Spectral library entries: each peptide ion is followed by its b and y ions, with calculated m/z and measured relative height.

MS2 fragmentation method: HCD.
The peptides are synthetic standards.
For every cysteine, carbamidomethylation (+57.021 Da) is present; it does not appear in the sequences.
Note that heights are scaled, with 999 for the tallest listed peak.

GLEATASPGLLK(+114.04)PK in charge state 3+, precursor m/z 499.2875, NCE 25
147.113	30	y1
171.113	460	b2
244.166	450	y2
300.155	160	b3
300.197	90	y4(2+)
356.739	30	y5(2+)
371.193	40	b4
385.250	30	y6(2+)
433.777	999	y7(2+)
472.240	20	b5
477.293	260	y8(2+)
486.303	380	y3
512.811	60	y9(2+)
543.277	40	b6
563.335	130	y10(2+)
598.854	190	y11(2+)
599.388	460	y4
630.309	90	b7
663.375	230	y12(2+)
712.472	100	y5
727.362	30	b8
769.493	260	y6
784.384	110	b9
866.546	849	y7
897.468	50	b10
953.578	280	y8
1010.552	20	b11
1024.615	120	y9
1125.663	20	y10

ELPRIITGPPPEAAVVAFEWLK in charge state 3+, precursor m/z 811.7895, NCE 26
147.113	110	y1
243.134	187	b2
260.197	66	y2
340.187	22	b3
397.216	22	y6(2+)
412.255	22	b7(2+)
440.766	88	b8(2+)
446.276	110	y3
489.293	274	b9(2+)
496.288	88	b4
537.819	252	b10(2+)
575.319	77	y4
586.345	33	b11(2+)
609.372	33	b5
631.843	22	y11(2+)
650.867	176	b12(2+)
680.369	66	y12(2+)
686.385	395	b13(2+)
721.904	812	b14(2+)
722.387	604	y5
722.456	99	b6
728.895	571	y13(2+)
771.438	230	b15(2+)
777.422	450	y14(2+)
793.424	527	y6
805.932	121	y15(2+)
820.972	121	b16(2+)
823.504	209	b7
856.491	66	b17(2+)
880.525	790	b8
892.493	736	y7
930.025	66	b18(2+)
977.578	274	b9
991.561	999	y8
994.546	55	b19(2+)
1062.598	318	y9
1074.631	44	b10
1096.117	220	y20(2+)
1133.635	187	y10
1262.678	88	y11
1300.726	55	b12
1359.731	450	y12
1371.763	44	b13
1442.800	143	b14
1456.783	241	y13

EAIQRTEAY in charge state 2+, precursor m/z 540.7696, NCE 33
182.081	999	y1
201.087	340	b2
253.118	390	y2
314.171	20	b3
350.193	30	b6(2+)
414.714	10	b7(2+)
440.730	40	y7(2+)
476.248	10	y8(2+)
598.331	70	b5
639.310	410	y5
699.378	180	b6
767.368	929	y6
828.421	390	b7
880.452	539	y7
899.458	230	b8
951.489	100	y8

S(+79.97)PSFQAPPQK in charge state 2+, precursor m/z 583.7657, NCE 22
147.113	190	y1
265.058	140	b2
352.090	60	b3
372.224	110	y3
408.224	80	y7(2+)
451.740	80	y8(2+)
469.277	999	y4
500.267	60	y9(2+)
540.314	410	y5
668.373	380	y6
698.255	260	b6
815.441	340	y7
902.473	110	y8
1020.419	80	b9